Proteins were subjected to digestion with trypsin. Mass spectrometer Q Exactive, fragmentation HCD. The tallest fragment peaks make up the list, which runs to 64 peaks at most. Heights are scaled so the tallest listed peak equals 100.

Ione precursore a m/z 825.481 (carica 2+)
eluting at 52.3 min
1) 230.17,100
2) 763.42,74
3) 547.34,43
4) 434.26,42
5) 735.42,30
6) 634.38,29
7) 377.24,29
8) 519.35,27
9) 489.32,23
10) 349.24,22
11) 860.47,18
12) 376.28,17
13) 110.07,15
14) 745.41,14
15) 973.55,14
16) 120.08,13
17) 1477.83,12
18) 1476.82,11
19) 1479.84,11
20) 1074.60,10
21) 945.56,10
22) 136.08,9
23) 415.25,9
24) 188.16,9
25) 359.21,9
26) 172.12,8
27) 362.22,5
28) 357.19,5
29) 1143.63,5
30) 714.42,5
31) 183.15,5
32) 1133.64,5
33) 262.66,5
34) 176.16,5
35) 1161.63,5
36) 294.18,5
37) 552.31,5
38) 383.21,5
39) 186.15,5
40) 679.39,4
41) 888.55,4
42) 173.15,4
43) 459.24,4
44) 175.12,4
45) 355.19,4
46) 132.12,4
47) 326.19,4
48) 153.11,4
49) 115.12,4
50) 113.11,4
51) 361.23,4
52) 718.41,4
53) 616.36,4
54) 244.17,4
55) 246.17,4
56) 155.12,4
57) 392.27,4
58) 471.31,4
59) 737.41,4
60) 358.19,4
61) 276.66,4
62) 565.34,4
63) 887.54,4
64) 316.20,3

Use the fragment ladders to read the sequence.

The neutral mass of the precursor (m/z 825.481, 2+) is 1648.947 Da.

The y ions, taken from the C-terminus, build up from water plus a proton (19.018):
y1 376.28: +357.26 = K(+229.16)
y2 489.32: +113.04 = P(+15.99)
y 887.54: +398.22 = a gap (residues unknown)
From the final y ion to the whole peptide (MH+): 762.41 = a gap (residues unknown)

b ions, from the N-terminus, starting at a proton (1.007):
b1 377.24: +376.23 = F with the terminal +229.16
b2 434.26: +57.02 = G
b3 547.34: +113.08 = L/I
b4 634.38: +87.04 = S
b5 763.42: +129.04 = E
b6 860.47: +97.05 = P
b7 973.55: +113.08 = L/I
b8 1074.60: +101.05 = T
b9 1161.63: +87.03 = S
Step from the final b ion to the whole peptide (MH+ - H2O): 470.31 = a gap (residues unknown)

(tmt)-FGISEPLTSP(ox)K(tmt) is the matched peptide, and its calculated mass is 1648.944 Da. Caveat: nothing in these steps tells L from I.

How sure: fairly high
Peak identities: 376.28 = y1 +K(tmt), 489.32 = y2 +P(ox), 887.54 = y6, 552.31 = y8++ +SE, 377.24 = b1 +(tmt)-F, 434.26 = b2 +G, 547.34 = b3 +I, 634.38 = b4 +S, 763.42 = b5 +E, 860.47 = b6 +P, 973.55 = b7 +L, 1074.60 = b8 +T, 1161.63 = b9 +S, 471.31 = y2-H2O, 616.36 = b4-H2O, 745.41 = b5-H2O, 1143.63 = b9-H2O, 349.24 = a1, 519.35 = a3, 735.42 = a5, 945.56 = a7, 1133.64 = a9, 120.08 = Imm-F, 230.17 = tag ion